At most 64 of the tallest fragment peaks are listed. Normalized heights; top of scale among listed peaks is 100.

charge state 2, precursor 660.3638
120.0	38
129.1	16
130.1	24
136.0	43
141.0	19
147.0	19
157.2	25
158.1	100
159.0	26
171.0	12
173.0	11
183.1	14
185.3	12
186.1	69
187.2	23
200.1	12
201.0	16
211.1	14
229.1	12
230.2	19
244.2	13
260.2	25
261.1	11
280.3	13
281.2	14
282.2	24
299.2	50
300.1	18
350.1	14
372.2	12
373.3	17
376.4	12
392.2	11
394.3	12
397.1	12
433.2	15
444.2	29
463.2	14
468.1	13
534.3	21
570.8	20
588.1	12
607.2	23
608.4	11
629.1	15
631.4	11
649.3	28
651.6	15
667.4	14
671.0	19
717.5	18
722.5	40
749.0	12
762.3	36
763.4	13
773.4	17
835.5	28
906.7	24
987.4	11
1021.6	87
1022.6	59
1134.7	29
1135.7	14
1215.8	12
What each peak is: 147.0 is y1 +K | 260.2 is y2 +L | 373.3 is y3 +L | 444.2 is y4 +A | 722.5 is y6 +DY | 835.5 is y7 +I | 906.7 is y8 +A | 1021.6 is y9 +D | 1134.7 is y10 +I | 186.1 is b2 +NA | 299.2 is b3 +I | 129.1 is y1-H2O | 130.1 is y1-NH3 | 281.2 is b3-H2O | 282.2 is b3-NH3 | 397.1 is b4-NH3 | 158.1 is a2 | 651.6 is parent-H2O(2+) | 136.0 is immonium Y | 1022.6 is y9 iso1 | 1135.7 is y10 iso1
Best match: NAIDAIDYALLK [high, 99%]
Modified residues: none
Chemical formula: C60H98N14O19
Theoretical neutral mass: 1318.7133 Da
Precursor error: -0.2 ppm
Explained intensity: 51%
Bond coverage: 9 of 11
From protein: Endoglucanase F (celCCF, P37698)
Location: 704-715
Observed mass: 1318.713 Da
Residues the ladder does not order: N1-A2, D7-Y8

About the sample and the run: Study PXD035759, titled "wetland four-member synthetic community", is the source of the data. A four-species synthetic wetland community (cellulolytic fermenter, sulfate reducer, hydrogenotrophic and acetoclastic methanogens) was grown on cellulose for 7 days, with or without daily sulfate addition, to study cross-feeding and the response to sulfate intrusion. Recorded for this sample: organism: Ruminiclostridium cellulolyticum + Desulfovibrio vulgaris + Methanospirillum hungatei + Methanosaeta concilii; strain: H10 + Hildenborough + JF-1 + GP6; material: cells (quad-culture cell pellet); medium: modified VM medium with 10 g/L cellulose. Digestion was done with trypsin. For these measurements the instrument was LTQ Orbitrap Elite and fragmentation was done by HCD. Expect fragment mass errors of up to 0.5 m/z.